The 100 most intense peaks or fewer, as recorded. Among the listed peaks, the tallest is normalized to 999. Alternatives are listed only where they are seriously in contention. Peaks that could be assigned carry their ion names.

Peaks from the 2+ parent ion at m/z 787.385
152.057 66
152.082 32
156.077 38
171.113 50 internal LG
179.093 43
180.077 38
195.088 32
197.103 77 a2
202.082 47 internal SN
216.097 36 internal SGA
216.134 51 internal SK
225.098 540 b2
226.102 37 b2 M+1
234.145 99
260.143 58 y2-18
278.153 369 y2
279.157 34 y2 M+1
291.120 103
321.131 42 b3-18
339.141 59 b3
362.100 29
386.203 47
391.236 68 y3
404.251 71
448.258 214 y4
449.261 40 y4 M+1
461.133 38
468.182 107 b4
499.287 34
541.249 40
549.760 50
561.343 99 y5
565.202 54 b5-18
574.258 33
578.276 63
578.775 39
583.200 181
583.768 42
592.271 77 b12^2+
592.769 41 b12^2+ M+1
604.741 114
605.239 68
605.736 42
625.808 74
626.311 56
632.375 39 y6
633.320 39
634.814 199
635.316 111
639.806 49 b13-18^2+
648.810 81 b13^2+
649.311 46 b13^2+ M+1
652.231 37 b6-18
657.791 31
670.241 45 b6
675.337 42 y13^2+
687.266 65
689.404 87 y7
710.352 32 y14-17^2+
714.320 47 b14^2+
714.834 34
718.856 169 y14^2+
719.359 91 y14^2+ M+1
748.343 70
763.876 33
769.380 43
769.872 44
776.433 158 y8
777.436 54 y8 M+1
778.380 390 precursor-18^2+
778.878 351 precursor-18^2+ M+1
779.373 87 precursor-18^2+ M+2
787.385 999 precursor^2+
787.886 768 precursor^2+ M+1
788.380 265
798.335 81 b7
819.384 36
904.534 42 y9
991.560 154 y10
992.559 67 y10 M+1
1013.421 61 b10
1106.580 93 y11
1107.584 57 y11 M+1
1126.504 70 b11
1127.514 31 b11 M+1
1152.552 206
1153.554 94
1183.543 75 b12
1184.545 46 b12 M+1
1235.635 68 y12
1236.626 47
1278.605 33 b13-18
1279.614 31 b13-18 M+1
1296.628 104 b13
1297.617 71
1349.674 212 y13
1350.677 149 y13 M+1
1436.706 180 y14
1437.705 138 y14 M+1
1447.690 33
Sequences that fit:
1. HSNEDSKSGALGIMK, secure
Chemical formula: C64H108N20O24S
Calculated mass: 1572.7566 Da
Intensity explained: 72%
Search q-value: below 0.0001
Protein: Peptide/nickel/opine uptake family ABC transporter, periplasmic substrate-binding protein (SPO2995, Q5LP55)
Protein positions: 174-188
Measured neutral mass: 1572.755 Da
Order not fixed by the main ion series: none

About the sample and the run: The study covers Alteromonas macleodii and Ruegeria pomeroyi DSS-3. The sample was digested using trypsin. Measurements were performed with Orbitrap Fusion as the instrument.